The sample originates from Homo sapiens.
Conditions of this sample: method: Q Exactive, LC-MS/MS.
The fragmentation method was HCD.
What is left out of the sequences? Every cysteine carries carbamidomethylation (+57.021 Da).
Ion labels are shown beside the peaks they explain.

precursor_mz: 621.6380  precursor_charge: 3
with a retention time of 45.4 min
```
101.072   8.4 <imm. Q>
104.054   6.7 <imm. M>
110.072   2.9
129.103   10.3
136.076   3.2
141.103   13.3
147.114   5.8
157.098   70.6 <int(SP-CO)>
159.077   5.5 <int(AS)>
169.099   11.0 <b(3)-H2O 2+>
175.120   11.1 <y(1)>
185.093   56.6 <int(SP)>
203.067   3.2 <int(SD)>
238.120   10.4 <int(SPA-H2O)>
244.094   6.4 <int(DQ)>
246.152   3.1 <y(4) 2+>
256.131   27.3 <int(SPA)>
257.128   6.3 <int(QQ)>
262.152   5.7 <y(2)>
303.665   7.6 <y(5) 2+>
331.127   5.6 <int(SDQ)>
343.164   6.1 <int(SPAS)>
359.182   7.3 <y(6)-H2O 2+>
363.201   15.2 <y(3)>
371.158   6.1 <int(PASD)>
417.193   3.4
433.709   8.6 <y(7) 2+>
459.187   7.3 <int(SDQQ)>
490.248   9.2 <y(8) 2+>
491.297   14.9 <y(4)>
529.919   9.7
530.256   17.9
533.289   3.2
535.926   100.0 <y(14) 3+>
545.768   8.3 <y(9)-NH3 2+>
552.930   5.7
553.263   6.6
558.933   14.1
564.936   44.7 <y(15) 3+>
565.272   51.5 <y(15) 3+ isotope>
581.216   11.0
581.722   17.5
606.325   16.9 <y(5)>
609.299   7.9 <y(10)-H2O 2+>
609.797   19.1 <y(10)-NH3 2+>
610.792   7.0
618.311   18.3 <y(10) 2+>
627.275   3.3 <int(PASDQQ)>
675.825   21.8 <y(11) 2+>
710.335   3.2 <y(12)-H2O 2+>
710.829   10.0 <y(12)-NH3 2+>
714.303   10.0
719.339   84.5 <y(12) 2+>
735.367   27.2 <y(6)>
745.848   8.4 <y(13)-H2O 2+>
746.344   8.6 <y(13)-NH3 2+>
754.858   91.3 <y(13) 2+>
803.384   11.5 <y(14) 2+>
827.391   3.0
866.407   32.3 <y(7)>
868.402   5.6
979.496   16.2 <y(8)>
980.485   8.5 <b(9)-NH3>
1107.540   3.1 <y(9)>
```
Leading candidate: [Acetyl]-KSPASDQQLMEDKTSR
ID confidence: favoured
Alternative assignments: K[Acetyl]SPASDQQLMEDKTSR, outside chance
Localization is not certain.
Observed mass: 1861.892 Da